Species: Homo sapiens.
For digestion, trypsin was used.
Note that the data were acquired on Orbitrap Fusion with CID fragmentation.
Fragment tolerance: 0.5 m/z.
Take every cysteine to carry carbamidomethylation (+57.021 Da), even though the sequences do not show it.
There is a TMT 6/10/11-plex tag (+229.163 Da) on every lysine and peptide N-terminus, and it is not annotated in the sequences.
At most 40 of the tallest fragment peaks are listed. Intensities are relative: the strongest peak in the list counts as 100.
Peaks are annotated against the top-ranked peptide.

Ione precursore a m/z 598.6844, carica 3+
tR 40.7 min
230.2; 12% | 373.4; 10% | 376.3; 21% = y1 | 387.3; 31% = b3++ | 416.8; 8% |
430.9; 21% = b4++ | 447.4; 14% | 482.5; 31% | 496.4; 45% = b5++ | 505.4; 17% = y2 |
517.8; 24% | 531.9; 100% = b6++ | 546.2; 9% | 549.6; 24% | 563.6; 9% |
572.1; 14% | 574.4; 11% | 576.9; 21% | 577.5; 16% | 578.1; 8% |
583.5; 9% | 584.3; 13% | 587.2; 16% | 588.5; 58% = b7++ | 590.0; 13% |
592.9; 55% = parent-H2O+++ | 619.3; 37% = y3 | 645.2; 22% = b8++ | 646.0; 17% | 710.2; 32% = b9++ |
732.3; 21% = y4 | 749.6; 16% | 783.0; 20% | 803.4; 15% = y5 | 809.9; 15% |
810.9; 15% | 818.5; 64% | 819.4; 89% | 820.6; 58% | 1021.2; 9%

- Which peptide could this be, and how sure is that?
  KGESMALNEK
How sure: very high

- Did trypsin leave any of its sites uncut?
  1 found, after K1.